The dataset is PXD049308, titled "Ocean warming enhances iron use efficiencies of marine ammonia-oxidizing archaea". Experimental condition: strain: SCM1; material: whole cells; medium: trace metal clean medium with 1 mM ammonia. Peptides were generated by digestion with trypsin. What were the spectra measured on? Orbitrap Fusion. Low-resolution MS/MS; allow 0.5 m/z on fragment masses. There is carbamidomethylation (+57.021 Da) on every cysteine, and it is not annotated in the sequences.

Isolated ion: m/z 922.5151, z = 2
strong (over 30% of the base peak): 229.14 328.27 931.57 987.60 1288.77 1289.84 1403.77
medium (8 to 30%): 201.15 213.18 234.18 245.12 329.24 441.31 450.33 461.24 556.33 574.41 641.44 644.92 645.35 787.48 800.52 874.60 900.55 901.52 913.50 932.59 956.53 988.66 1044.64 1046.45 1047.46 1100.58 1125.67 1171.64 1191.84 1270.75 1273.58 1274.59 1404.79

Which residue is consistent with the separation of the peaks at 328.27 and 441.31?
Gap of 113.04 observed, consistent with residue mass 113.08 for leucine or isoleucine (L/I).

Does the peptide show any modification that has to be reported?
No, none.

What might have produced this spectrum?
DIVLDPFIGSGQVAVVSK
ID confidence: 0.99

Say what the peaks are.
1288.77 = y13, 328.27 = b3, 931.57 = y10, 229.14 = b2, 1289.84 = y13 isotope, 1403.77 = y14, 645.35 = y13(2+), 932.59 = y10 isotope, 1044.64 = y11, 201.15 = a2, 1270.75 = y13-H2O, 787.48 = y8, 556.33 = b5, 441.31 = b4, 234.18 = y2, 874.60 = y9, 1404.79 = y14 isotope, 1191.84 = y12, 800.52 = b7

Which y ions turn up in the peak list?
y2, y8, y9, y10, y11, y12, y13 and y14.